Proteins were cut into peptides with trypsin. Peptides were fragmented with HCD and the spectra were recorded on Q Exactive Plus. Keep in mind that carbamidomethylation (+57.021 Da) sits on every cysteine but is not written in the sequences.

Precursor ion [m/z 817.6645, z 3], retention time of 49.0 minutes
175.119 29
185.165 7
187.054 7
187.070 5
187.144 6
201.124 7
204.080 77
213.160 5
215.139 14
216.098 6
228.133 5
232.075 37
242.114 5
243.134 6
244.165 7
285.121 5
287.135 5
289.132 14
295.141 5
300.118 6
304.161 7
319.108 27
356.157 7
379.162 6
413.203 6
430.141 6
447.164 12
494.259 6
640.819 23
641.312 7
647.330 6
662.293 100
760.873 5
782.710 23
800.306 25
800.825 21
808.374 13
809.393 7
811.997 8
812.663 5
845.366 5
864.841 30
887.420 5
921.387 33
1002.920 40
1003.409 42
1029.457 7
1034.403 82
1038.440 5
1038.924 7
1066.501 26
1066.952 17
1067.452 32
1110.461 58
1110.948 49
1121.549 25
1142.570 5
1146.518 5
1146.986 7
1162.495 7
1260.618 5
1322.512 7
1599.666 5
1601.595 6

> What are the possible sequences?
CASGAYLEGGYCKPCDPTCER
Probability correct: 99%

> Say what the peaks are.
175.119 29 y(1)
185.165 7 n/a
187.054 7 n/a
187.070 5 int. EG
187.144 6 n/a
201.124 7 n/a
204.080 77 a(2)
213.160 5 n/a
215.139 14 int. LE-28
216.098 6 int. ASG
228.133 5 n/a
232.075 37 b(2)
242.114 5 n/a
243.134 6 int. LE
244.165 7 n/a
285.121 5 n/a
287.135 5 y(2)-17
289.132 14 int. CK
295.141 5 n/a
300.118 6 n/a
304.161 7 y(2)
319.108 27 b(3)
356.157 7 n/a
379.162 6 int. SGAY
413.203 6 n/a
430.141 6 n/a
447.164 12 b(5)
494.259 6 n/a
640.819 23 n/a
641.312 7 n/a
647.330 6 n/a
662.293 100 y(5)
760.873 5 n/a
782.710 23 n/a
800.306 25 n/a
800.825 21 n/a
808.374 13 n/a
809.393 7 n/a
811.997 8 p-17(3+)
812.663 5 n/a
845.366 5 n/a
864.841 30 y(14)(2+)
887.420 5 n/a
921.387 33 y(15)(2+)
1002.920 40 y(16)(2+)
1003.409 42 n/a
1029.457 7 n/a
1034.403 82 y(8)
1038.440 5 y(17)(2+)
1038.924 7 n/a
1066.501 26 n/a
1066.952 17 y(18)(2+)
1067.452 32 y(18)(2+)+i
1110.461 58 y(19)(2+)
1110.948 49 n/a
1121.549 25 n/a
1142.570 5 n/a
1146.518 5 n/a
1146.986 7 n/a
1162.495 7 y(9)
1260.618 5 n/a
1322.512 7 y(10)
1599.666 5 n/a
1601.595 6 n/a

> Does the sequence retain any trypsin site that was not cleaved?
Missed cleavages: none.

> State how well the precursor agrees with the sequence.
The m/z should be 817.6659 in theory, so the error is -1.7 ppm.